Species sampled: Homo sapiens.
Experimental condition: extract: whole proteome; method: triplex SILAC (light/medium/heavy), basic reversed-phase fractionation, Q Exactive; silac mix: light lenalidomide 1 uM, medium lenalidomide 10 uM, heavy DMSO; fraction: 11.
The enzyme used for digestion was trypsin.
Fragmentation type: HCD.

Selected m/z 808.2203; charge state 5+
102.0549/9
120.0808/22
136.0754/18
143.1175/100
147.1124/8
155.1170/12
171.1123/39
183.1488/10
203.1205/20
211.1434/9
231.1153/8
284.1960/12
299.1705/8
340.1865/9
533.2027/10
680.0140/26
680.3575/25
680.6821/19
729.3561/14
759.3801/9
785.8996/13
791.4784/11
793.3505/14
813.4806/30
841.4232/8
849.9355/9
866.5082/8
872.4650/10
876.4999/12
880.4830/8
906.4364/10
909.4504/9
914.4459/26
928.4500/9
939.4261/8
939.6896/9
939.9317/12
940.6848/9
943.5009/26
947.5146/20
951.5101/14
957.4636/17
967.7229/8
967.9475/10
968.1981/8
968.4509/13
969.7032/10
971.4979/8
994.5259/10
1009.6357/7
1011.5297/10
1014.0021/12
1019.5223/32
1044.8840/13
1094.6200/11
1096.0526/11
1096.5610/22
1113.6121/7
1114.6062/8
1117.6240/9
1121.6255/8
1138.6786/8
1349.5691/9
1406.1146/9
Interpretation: C(+57.02)SEGVFLLTTTPRPVIVEPLEQLDDEDGLPEKLAQK
Probability: 0.90
Backbone bonds with an ion: 11 of 35
Source protein: Splicing factor, proline- and glutamine-rich (SFPQ, P23246)
Taxon: Homo sapiens
Order not fixed by the main ion series: C1-V5, F6-L7, P12-E18, P19-L20, D24-L29, P30-Q35
Fragment assignments: 102.05 = immonium E, 120.08 = immonium F, 147.11 = y(1), 340.19 = internal EPL, 533.20 = b(5), 680.01 = y(18)+++, 729.36 = y(13)++, 785.90 = y(14)++, 793.35 = b(7), 813.48 = y(7), 841.42 = y(15)-NH3++, 849.94 = y(15)++, 906.44 = b(8), 914.45 = y(16)++, 943.50 = y(25)+++, 1019.52 = y(18)++